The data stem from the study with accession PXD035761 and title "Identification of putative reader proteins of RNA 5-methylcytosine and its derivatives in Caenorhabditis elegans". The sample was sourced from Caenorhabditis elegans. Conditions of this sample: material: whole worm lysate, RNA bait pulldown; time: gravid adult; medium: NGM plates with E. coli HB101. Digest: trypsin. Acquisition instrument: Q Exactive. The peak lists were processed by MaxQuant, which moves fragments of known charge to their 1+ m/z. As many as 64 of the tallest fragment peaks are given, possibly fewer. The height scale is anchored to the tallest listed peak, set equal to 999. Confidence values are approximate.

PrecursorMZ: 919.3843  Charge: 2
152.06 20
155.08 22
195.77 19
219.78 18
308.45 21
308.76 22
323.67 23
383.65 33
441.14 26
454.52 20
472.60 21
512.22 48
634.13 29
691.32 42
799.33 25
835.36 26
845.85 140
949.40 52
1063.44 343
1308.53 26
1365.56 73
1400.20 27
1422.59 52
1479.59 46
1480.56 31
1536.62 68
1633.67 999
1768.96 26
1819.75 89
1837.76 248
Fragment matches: 691.32 [y9]; 835.36 [y11 +GS]; 949.40 [y13 +GG]; 1063.44 [y15 +GG]; 1308.53 [y18 +GGM]; 1365.56 [y19 +G]; 1422.59 [y20 +G]; 1479.59 [y21 +G]; 1536.62 [y22 +G]; 1633.67 [y23 +P]; 845.85 [y24++ +G]; 512.22 [b7-H2O]; 1837.76 [p]; 155.08 [internal-GP]
Best hit: FGPGGGGGGMGGGGGSGGSGGGSGR
Match confidence: 0.90
Other possibilities: -
Precursor error: -0.9 ppm; Matched intensity: 83%; Bond coverage: 11 of 24; Source protein: C3H1-type domain-containing protein (CELE_Y53G8AR.9, Q9N3F7); Location: 186-210; Organism: Caenorhabditis elegans; Observed mass: 1836.754 Da; Order taken from the database: G8-M10, G15-S16, G17-R25